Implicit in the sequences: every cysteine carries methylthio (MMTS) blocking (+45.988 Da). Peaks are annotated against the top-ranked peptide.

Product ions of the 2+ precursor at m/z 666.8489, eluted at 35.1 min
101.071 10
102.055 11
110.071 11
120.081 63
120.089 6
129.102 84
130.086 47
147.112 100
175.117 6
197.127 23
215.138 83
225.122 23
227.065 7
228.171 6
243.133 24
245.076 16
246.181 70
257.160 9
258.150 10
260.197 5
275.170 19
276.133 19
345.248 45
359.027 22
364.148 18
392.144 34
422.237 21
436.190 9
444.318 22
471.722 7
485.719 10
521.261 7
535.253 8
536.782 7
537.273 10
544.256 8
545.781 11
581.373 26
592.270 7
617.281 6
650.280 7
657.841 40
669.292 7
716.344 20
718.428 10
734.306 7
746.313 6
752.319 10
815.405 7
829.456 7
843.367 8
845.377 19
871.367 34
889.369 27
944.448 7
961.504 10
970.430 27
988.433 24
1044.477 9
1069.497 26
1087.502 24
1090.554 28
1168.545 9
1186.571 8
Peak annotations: 147.11 = y1, 129.10 = y1-H2O, 215.14 = a2, 246.18 = y2, 130.09 = y1-NH3, 345.25 = y3, 657.84 = parent-H2O++, 871.37 = b7-H2O, 1090.55 = y9, 970.43 = b8-H2O, 889.37 = b7, 581.37 = y5, 1069.50 = b9-H2O, 243.13 = b2, 1087.50 = b9, 988.43 = b8, 225.12 = b2-H2O, 444.32 = y4, 245.08 = ED internal, 110.07 = H immonium, 545.78 = y9++, 102.06 = a1, 961.50 = y8, 537.27 = y9-NH3++, 718.43 = y6, 101.07 = Q immonium, 485.72 = b8-H2O++, 752.32 = b6, 1168.55 = b10-H2O, 436.19 = b7-H2O++, 535.25 = b9-H2O++, 544.26 = b9++, 1186.57 = b10, 227.07 = ED-H2O internal, 734.31 = b6-H2O, 536.78 = y9-H2O++, 829.46 = y7-NH3, 228.17 = y2-H2O
Suggested sequence: ELEDQHHVVVK (confident, 99%)
Matched intensity: 72%; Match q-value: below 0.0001; Protein: Very-long-chain 3-oxoacyl-CoA reductase (IFA38, P38286); Location: 105-115

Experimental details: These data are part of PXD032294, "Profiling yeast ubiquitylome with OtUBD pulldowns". The sample derives from Saccharomyces cerevisiae. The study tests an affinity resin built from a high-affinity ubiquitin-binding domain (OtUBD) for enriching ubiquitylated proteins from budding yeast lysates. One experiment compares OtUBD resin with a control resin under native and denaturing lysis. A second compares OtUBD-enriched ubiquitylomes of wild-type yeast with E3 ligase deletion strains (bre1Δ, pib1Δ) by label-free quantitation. The protease used was trypsin. The experiment used Q Exactive as its mass spectrometer.